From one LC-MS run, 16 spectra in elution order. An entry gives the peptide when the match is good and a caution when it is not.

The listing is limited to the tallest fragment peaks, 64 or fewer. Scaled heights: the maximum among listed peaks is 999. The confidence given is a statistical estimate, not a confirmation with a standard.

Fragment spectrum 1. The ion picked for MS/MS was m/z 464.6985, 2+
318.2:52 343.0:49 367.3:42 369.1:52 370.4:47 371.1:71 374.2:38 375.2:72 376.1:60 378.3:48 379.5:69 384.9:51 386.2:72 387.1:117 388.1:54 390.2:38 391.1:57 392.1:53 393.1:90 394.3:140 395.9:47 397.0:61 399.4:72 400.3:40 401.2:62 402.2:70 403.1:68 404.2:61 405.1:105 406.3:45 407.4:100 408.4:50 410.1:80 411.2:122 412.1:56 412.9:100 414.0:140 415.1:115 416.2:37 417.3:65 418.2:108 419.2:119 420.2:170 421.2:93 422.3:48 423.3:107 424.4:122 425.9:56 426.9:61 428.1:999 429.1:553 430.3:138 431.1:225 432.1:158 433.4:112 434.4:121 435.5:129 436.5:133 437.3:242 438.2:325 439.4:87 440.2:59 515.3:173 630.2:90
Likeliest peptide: LGQDPY[Phospho]R
Conf.: highly likely
Peak labels: 418.2 [y2] | 515.3 [y3] | 630.2 [y4]

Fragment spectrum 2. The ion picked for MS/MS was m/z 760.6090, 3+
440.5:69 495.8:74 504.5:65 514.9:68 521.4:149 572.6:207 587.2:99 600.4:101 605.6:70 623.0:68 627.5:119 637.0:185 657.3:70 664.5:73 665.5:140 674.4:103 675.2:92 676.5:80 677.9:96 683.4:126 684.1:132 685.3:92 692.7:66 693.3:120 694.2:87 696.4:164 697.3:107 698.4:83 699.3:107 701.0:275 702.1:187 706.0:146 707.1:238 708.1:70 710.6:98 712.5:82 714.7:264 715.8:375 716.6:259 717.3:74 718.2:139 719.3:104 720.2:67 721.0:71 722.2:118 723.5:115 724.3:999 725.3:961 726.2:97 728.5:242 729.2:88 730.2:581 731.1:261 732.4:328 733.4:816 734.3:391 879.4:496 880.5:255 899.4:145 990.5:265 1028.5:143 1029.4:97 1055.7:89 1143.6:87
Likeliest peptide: GLGEHEM[Oxidation]EEDEEDY[Phospho]ESSAK
Conf.: highly likely
Peak labels: 440.5 [y7++] | 514.9 [b9++] | 521.4 [y5] | 572.6 [b10++] | 637.0 [b11++] | 879.4 [y7] | 899.4 [b8] | 990.5 [y8-H2O] | 1028.5 [b9] | 1029.4 [b9 13C] | 1055.7 [y17++] | 1143.6 [b10]

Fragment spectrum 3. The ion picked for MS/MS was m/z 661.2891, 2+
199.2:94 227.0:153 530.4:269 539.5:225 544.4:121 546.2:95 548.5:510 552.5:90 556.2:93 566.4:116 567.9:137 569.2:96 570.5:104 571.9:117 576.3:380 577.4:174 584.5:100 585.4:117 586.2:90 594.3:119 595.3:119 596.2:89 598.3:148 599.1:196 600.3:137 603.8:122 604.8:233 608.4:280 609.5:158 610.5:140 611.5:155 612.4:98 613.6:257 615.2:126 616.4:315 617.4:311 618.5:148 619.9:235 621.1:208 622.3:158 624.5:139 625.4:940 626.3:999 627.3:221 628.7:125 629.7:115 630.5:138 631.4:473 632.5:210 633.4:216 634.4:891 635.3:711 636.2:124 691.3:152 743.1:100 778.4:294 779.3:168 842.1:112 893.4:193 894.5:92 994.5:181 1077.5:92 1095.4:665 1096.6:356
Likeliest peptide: LITTDSDGTY[Phospho]R
Conf.: highly likely
Peak labels: 199.2 [a2] | 544.4 [b5] | 548.5 [y9++] | 576.3 [y4] | 577.4 [y4 13C] | 604.8 [y10++] | 631.4 [b6] | 632.5 [b6 13C] | 691.3 [y5] | 778.4 [y6] | 779.3 [y6 13C] | 893.4 [y7] | 894.5 [y7 13C] | 994.5 [y8] | 1077.5 [y9-H2O] | 1095.4 [y9] | 1096.6 [y9 13C]

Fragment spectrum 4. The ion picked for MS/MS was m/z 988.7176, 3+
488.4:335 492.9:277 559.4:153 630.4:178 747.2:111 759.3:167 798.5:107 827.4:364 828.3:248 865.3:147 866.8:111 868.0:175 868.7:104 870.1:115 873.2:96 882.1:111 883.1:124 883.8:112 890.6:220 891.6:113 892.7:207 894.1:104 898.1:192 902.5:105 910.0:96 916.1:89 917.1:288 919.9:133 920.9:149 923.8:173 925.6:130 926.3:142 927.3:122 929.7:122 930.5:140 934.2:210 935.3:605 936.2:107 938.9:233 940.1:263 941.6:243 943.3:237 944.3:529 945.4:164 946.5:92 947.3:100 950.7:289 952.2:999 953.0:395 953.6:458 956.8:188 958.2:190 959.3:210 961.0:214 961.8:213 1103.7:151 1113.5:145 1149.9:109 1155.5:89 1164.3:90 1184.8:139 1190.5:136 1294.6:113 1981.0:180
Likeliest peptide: [Acetyl]-TTES[Phospho]GS[Phospho]DSESKPDQEAEPQEAAGAQGR
Conf.: less likely
Alternatives: [Acetyl]-T[Phospho]TES[Phospho]GSDSESKPDQEAEPQEAAGAQGR, less likely; [Acetyl]-T[Phospho]TESGS[Phospho]DSESKPDQEAEPQEAAGAQGR, less likely; [Acetyl]-TT[Phospho]ES[Phospho]GSDSESKPDQEAEPQEAAGAQGR, less likely
The fragments leave the site open.
Peak labels under the best match: 488.4 [y5] | 492.9 [y10++] | 559.4 [y6] | 630.4 [y7] | 747.2 [b6-H2O] | 759.3 [y8] | 827.4 [y16++] | 926.3 [b16++] | 935.3 [y18++] | 1103.7 [b19++] | 1113.5 [y11]

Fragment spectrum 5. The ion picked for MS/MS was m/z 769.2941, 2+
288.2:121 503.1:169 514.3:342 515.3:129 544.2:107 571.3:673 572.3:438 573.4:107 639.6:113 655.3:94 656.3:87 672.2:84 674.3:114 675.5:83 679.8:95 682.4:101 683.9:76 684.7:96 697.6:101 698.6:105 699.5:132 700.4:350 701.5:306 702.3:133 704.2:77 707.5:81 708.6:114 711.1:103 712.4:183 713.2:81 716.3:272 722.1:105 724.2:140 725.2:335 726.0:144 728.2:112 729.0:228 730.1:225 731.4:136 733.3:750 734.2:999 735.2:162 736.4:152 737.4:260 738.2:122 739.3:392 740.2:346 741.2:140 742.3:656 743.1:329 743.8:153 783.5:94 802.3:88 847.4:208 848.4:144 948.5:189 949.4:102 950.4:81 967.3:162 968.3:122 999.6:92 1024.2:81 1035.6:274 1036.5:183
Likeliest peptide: SGDY[Phospho]STM[Oxidation]EGPELR
Conf.: highly likely
Peak labels: 288.2 [y2] | 503.1 [b4] | 514.3 [y4] | 515.3 [y4 13C] | 571.3 [y5] | 682.4 [y6-H2O] | 700.4 [y6] | 847.4 [y7] | 848.4 [y7 13C] | 948.5 [y8] | 949.4 [y8 13C] | 967.3 [b8] | 968.3 [b8 13C] | 1035.6 [y9] | 1036.5 [y9 13C]

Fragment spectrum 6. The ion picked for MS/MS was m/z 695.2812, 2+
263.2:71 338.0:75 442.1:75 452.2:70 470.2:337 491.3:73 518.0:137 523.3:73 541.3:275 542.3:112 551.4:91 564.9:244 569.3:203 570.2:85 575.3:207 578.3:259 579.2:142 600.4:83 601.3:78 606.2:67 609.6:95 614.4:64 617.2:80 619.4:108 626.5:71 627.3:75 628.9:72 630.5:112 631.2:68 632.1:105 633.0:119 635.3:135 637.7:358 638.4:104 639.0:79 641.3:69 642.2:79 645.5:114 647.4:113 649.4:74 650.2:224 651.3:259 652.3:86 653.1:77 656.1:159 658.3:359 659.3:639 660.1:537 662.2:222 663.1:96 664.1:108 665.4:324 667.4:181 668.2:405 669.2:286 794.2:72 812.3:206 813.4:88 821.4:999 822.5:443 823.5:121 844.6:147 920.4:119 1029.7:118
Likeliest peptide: [Gln->pyro-Glu]-QEDGGVY[Phospho]SSSGLK
Conf.: almost certain
Peak labels: 338.0 [b3-H2O] | 442.1 [a5] | 452.2 [b5-H2O] | 470.2 [b5] | 491.3 [y5] | 518.0 [y10++] | 541.3 [a6] | 569.3 [b6] | 570.2 [b6 13C] | 575.3 [y11++] | 578.3 [y6] | 794.2 [b7-H2O] | 812.3 [b7] | 813.4 [b7 13C] | 821.4 [y7] | 822.5 [y7 13C] | 920.4 [y8]

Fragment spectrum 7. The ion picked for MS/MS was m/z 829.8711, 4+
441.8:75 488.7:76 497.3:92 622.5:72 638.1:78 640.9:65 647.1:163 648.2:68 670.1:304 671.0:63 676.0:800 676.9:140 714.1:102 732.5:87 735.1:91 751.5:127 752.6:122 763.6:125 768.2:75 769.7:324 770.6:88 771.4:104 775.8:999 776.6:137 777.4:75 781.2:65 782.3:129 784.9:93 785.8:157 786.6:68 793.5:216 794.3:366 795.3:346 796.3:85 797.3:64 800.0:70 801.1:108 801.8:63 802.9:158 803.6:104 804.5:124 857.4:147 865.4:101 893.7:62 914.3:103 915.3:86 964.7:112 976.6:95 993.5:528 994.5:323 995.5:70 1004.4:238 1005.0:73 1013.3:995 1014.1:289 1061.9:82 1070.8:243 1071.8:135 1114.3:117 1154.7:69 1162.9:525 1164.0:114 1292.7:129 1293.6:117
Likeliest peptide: LEEHLENQPSDPTNTY[Phospho]ARPAEPVEEENK
Conf.: highly likely
Alternatives: LEEHLENQPSDPTNT[Phospho]YARPAEPVEEENK, less likely
The fragments leave the site open.
Peak labels under the best match: 497.3 [b8++] | 622.5 [b5] | 647.1 [b11++] | 676.0 [y17+++] | 751.5 [b6] | 775.8 [y20+++] | 782.3 [b20+++] | 802.9 [b14++] | 865.4 [b7] | 914.3 [y15++] | 964.7 [y16++] | 993.5 [b8] | 994.5 [b8 13C] | 1013.3 [y17++] | 1070.8 [y18++] | 1114.3 [y19++] | 1162.9 [y20++] | 1292.7 [b11] | 1293.6 [b11 13C]

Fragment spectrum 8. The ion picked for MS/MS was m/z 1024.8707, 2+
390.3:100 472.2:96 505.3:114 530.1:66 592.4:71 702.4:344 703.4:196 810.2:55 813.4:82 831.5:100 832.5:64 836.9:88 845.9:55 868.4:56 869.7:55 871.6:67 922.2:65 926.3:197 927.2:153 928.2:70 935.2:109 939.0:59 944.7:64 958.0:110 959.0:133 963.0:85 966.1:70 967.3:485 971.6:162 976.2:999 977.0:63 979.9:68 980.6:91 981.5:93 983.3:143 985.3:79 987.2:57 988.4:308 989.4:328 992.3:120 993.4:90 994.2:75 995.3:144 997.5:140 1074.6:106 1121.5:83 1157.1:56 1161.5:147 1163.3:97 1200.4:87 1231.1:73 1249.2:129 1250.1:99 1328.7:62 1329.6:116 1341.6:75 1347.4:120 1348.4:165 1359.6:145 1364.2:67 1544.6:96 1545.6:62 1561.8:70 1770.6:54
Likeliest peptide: M[Oxidation]LEDSES[Phospho]SY[Phospho]EPDELTK
Conf.: more likely than not
Alternatives: M[Oxidation]LEDSES[Phospho]S[Phospho]YEPDELTK, less likely; M[Oxidation]LEDS[Phospho]ESSY[Phospho]EPDELTK, less likely
The fragments leave the site open.
Peak labels under the best match: 390.3 [b3] | 505.3 [b4] | 592.4 [b5] | 702.4 [y6] | 813.4 [y7-H2O] | 831.5 [y7] | 832.5 [y7 13C] | 845.9 [y14-H3PO4++] | 976.2 [precursor-H3PO4++] | 1074.6 [y8] | 1161.5 [y9] | 1200.4 [b9-H2O] | 1347.4 [b10] | 1359.6 [y11-H3PO4] | 1544.6 [y12] | 1545.6 [y12 13C] | 1561.8 [y13-H3PO4] | 1770.6 [y14-H2O]

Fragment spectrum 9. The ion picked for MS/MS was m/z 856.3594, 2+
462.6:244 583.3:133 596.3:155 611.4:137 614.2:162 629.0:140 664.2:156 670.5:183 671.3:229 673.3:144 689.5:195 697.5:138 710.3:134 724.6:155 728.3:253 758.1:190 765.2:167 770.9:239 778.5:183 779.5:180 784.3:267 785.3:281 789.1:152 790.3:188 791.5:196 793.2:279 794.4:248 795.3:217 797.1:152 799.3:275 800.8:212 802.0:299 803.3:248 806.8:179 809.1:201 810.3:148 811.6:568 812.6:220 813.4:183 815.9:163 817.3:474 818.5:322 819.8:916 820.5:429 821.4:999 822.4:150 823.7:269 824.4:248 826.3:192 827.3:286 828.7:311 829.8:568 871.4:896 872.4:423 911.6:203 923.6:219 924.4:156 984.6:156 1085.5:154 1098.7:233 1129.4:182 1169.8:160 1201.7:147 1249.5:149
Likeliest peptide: [Gln->pyro-Glu]-QTSAY[Phospho]NISNSSTFTK
Conf.: highly likely
Alternatives: [Gln->pyro-Glu]-QTS[Phospho]AYNISNSSTFTK, less likely
The fragments leave the site open.
Peak labels under the best match: 583.3 [y5] | 596.3 [b5-H2O] | 614.2 [b5] | 670.5 [y6] | 710.3 [b6-H2O] | 728.3 [b6] | 784.3 [y7] | 871.4 [y8] | 872.4 [y8 13C] | 984.6 [y9] | 1098.7 [y10] | 1129.4 [b10]

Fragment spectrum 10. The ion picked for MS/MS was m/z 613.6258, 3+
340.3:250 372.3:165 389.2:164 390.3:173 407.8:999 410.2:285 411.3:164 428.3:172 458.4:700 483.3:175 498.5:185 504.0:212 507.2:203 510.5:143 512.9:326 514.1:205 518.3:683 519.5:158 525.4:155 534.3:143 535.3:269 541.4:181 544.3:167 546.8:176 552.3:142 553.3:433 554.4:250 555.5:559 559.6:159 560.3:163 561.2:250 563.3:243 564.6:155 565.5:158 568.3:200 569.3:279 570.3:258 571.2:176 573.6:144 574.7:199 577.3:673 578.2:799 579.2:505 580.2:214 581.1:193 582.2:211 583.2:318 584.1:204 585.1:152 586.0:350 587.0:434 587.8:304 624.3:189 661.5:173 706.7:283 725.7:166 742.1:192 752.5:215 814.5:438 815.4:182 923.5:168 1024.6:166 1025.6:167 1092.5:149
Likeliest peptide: QEVAPVQY[Phospho]NIVEQNK
Conf.: almost certain
Peak labels: 389.2 [y3] | 410.2 [b4-H2O] | 428.3 [b4] | 498.5 [b8++] | 518.3 [y4] | 519.5 [y4 13C] | 525.4 [b5] | 544.3 [y8++] | 555.5 [b9++] | 624.3 [b6] | 661.5 [b11++] | 706.7 [y11++] | 742.1 [y12++] | 752.5 [b7]

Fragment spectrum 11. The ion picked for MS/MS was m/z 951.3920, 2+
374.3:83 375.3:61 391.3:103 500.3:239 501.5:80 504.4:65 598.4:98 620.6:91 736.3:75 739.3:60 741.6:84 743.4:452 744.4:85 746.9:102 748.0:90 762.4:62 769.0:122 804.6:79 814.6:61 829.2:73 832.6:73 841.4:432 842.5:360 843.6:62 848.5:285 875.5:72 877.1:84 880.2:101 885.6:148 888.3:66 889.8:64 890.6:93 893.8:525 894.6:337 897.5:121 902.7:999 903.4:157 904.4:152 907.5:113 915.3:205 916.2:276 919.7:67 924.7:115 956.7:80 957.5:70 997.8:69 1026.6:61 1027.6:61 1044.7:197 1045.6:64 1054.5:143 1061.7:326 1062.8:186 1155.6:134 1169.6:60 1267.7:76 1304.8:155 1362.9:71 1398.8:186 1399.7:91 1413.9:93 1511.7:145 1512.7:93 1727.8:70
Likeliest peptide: NYILDQTNVY[Phospho]GS[Phospho]AQR
Conf.: almost certain
Peak labels: 374.3 [y3 or b3-NH3] | 391.3 [b3] | 500.3 [y5-H3PO4] | 501.5 [y5-H3PO4 13C] | 504.4 [b4] | 598.4 [y5] | 743.4 [y6-H3PO4] | 744.4 [y6-H3PO4 13C] | 841.4 [y6] | 848.5 [b7] | 885.6 [y14-H2O++] | 902.7 [precursor-H3PO4++] | 956.7 [y8-H3PO4] | 1044.7 [b9-NH3] | 1045.6 [b9-NH3 13C] | 1054.5 [y8] | 1061.7 [b9] | 1062.8 [b9 13C] | 1155.6 [y9] | 1304.8 [b10] | 1398.8 [y11] | 1399.7 [y11 13C] | 1413.9 [y12-H3PO4] | 1511.7 [y12] | 1512.7 [y12 13C] | 1727.8 [b14]

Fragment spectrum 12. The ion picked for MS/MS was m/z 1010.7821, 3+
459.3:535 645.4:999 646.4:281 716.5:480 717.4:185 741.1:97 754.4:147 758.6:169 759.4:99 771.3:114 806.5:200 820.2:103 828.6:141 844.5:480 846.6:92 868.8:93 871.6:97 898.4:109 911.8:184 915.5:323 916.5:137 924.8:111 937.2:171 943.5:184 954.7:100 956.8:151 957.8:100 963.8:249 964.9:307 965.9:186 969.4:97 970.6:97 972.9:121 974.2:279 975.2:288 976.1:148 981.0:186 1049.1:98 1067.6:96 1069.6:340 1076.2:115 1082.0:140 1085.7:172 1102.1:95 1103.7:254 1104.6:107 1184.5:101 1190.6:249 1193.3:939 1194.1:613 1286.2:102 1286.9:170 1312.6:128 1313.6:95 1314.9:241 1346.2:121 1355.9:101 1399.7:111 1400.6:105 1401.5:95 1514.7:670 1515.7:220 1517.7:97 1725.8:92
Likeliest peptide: IAPC[+58.0055]PSQDSLY[+79.9663]SDPLDSTSAQAGEGVQR
Conf.: more likely than not
Alternatives: IAPC[+58.0055]PSQDS[+79.9663]LYSDPLDSTSAQAGEGVQR, less likely; IAPC[+58.0055]PS[+79.9663]QDSLYSDPLDSTSAQAGEGVQR, less likely
The fragments leave the site open.
Peak labels under the best match: 459.3 [y4] | 645.4 [y6] | 646.4 [y6 13C] | 716.5 [y7] | 717.4 [y7 13C] | 758.6 [y15++] | 844.5 [y8] | 915.5 [y9] | 916.5 [y9 13C] | 964.9 [b17++] | 981.0 [y18++] | 1103.7 [y11] | 1104.6 [y11 13C] | 1184.5 [b22-H2O++] | 1190.6 [y12] | 1193.3 [b22++] | 1286.9 [b24++] | 1725.8 [b15]

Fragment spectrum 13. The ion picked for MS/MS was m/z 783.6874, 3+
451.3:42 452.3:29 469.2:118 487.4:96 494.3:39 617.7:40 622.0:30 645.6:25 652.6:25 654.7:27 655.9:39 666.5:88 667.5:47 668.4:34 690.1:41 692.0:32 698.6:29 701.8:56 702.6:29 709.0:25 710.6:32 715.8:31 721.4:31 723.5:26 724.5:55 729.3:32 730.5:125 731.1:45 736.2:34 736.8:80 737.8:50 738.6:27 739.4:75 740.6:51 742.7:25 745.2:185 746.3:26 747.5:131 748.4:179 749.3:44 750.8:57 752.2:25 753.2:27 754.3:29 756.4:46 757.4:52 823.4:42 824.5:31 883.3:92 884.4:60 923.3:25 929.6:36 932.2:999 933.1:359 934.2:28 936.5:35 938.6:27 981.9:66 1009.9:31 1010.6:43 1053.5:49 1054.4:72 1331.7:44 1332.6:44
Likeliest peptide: AATSGVPSIYAPSTY[Phospho]AHLS[Phospho]PAK
Conf.: less likely
Alternatives: AATSGVPSIYAPS[Phospho]TYAHLS[Phospho]PAK, less likely; AATSGVPSIYAPS[Phospho]TY[Phospho]AHLSPAK, less likely; AATSGVPSIYAPST[Phospho]YAHLS[Phospho]PAK, less likely
The fragments leave the site open.
Peak labels under the best match: 469.2 [b6-H2O] | 487.4 [b6] | 666.5 [y11++] | 701.8 [y12++] | 730.5 [y20-H2O+++] | 736.8 [y20+++] | 883.3 [y15++] | 932.2 [y16++]

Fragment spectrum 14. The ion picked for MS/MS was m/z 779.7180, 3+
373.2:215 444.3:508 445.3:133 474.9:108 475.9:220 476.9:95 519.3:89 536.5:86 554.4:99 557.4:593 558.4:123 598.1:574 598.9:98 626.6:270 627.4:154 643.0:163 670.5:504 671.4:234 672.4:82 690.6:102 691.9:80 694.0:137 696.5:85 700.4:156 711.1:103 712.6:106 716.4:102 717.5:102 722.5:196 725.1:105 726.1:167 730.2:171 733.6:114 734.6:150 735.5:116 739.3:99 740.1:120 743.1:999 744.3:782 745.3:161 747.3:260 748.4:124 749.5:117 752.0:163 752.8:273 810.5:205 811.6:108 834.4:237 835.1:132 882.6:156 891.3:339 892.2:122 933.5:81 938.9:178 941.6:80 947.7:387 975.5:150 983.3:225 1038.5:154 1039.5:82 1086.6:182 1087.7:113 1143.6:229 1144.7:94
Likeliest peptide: IDRIEESDQGPY[Phospho]AIILAPTR
Conf.: highly likely
Peak labels: 373.2 [y3] | 444.3 [y4] | 445.3 [y4 13C] | 557.4 [y5] | 558.4 [y5 13C] | 598.1 [y10++] | 626.6 [y11++] | 670.5 [y6] | 671.4 [y6 13C] | 690.6 [y12++] | 834.4 [b14++] | 891.3 [b15++] | 941.6 [b8-NH3] | 947.7 [b16++] | 983.3 [b17++] | 1086.6 [b9] | 1087.7 [b9 13C] | 1143.6 [b10] | 1144.7 [b10 13C]

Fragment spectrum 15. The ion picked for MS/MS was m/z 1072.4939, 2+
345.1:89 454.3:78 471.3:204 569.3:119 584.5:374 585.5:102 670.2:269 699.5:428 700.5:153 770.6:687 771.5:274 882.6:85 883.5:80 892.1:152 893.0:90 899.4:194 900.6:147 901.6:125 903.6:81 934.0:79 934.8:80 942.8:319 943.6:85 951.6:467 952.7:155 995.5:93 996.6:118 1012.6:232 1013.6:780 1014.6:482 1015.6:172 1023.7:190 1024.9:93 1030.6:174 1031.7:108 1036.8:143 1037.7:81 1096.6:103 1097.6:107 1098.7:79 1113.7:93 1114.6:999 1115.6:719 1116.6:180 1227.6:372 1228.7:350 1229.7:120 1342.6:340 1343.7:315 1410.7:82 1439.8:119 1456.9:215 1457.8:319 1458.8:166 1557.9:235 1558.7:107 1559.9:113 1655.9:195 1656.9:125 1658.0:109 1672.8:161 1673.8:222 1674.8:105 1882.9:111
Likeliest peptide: EITQDTNDITY[Phospho]ADLNLPK
Conf.: almost certain
Peak labels: 471.3 [y4] | 569.3 [b5-H2O] | 584.5 [y5] | 585.5 [y5 13C] | 699.5 [y6] | 700.5 [y6 13C] | 770.6 [y7] | 771.5 [y7 13C] | 892.1 [y15-H2O++] | 899.4 [b8-H2O] | 951.6 [y16++] | 995.5 [y8-H2O] | 996.6 [y8-NH3] | 1012.6 [b9-H2O] | 1013.6 [y8] | 1014.6 [y8 13C] | 1030.6 [b9] | 1031.7 [b9 13C] | 1096.6 [y9-H2O] | 1097.6 [y9-NH3] | 1098.7 [y9-NH3 13C] | 1113.7 [b10-H2O] | 1114.6 [y9] | 1115.6 [y9 13C] | 1227.6 [y10] | 1228.7 [y10 13C] | 1342.6 [y11] | 1343.7 [y11 13C] | 1439.8 [y12-NH3] | 1456.9 [y12] | 1557.9 [y13] | 1558.7 [y13 13C] | 1672.8 [y14] | 1673.8 [b14] | 1674.8 [b14 13C] | 1882.9 [b16-H2O]

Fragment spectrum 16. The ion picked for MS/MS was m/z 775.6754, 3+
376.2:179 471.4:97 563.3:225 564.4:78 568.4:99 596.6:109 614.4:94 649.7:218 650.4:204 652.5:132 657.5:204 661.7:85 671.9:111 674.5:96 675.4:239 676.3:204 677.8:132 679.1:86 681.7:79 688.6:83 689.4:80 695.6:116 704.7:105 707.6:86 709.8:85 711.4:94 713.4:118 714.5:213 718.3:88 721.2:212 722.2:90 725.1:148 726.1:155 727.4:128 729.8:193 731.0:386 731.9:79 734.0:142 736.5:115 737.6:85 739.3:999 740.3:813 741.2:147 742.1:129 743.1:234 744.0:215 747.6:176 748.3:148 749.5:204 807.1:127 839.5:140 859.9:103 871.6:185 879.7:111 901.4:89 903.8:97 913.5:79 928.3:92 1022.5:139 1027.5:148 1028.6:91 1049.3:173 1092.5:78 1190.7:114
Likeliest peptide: VEEILEQADYLY[Phospho]ESGETEK
Conf.: highly likely
Peak labels: 471.4 [b4] | 563.3 [y5] | 564.4 [y5 13C] | 568.4 [y9++] | 650.4 [y6] | 652.5 [b11++] | 707.6 [y11++] | 713.4 [b6] | 743.1 [y12++] | 807.1 [y13++] | 871.6 [y14++] | 928.3 [y15++] | 1022.5 [y8] | 1027.5 [b9] | 1028.6 [b9 13C] | 1049.3 [y17++] | 1190.7 [b10]

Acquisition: The specimen is from Homo sapiens. The study identifies direct substrates of the tyrosine phosphatase SHP2 (PTPN11) by combining three phosphoproteomic experiments in SHP2-knockout HEK293 cells re-expressing wild-type or substrate-trapping (C459S/D425A) SHP2 after EGF stimulation. The experiments are pull-down of the trapping mutant complex, global phosphotyrosine profiling, and an in vitro dephosphorylation assay of vanadate-released trapped substrates. DOK1 pull-downs were used for validation. Experimental condition: strain: HEK293 SHP2 knockout; material: cells; genotype: SHP2 C459S/D425A substrate-trapping mutant; treatment: EGF; extract: global, PT66 phosphotyrosine antibody and PolyMAC enrichment. Protease for the digest: trypsin. The mass spectrometer used was LTQ Orbitrap Velos, with CID as the fragmentation method. Fragments were measured at unit resolution, so match them within 0.5 m/z.